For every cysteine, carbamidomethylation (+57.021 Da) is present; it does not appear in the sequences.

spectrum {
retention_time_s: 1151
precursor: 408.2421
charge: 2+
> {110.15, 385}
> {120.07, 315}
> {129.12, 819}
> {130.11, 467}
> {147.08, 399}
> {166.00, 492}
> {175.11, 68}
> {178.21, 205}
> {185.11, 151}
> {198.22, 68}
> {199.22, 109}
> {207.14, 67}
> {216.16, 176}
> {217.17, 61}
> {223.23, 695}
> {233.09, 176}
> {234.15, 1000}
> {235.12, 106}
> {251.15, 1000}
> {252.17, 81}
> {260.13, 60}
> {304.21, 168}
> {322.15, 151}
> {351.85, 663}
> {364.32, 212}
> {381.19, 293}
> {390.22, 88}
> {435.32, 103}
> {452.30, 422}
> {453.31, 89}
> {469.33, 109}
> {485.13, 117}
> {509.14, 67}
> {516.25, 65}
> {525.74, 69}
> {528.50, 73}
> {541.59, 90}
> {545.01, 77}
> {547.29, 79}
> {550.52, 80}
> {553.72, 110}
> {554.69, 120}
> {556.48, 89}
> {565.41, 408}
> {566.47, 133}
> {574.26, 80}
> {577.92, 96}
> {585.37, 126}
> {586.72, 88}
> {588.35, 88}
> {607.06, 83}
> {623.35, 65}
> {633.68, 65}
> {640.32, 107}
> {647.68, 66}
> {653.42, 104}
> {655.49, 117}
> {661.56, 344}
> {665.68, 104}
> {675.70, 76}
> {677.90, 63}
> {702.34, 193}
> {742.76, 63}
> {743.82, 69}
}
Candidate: IHIAFSK
ID confidence: confident, 99%
Mods: none
Elemental formula: C39H62N10O9
Backbone bonds with an ion: 6 of 6
Protein match: Flagellar M-ring protein (fliF, P57175)
Residues: 158-164
Peak assignments: 110.15 -> imm(H), 120.07 -> imm(F), 129.12 -> y1-H2O+, 147.08 -> y1+, 216.16 -> y2-H2O+, 223.23 -> a2+, 233.09 -> b2-H2O+, 234.15 -> y2+, 251.15 -> b2+, 351.85 -> y6++, 364.32 -> b3+, 381.19 -> y3+, 435.32 -> b4+, 452.30 -> y4+, 453.31 -> y4+ isotope, 547.29 -> y5-H2O+, 565.41 -> y5+, 566.47 -> y5+ isotope, 702.34 -> y6+

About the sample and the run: The sample originates from Buchnera aphidicola str. APS (Acyrthosiphon pisum). Sample details: strain: APS (symbiont of Acyrthosiphon pisum); material: Buchnera cells isolated from pea aphids; host: Acyrthosiphon pisum line LSR1, 4th instar. The peptides result from digestion with trypsin. Recorded on Orbitrap Fusion. Fragments were measured at unit resolution, so match them within 0.5 m/z.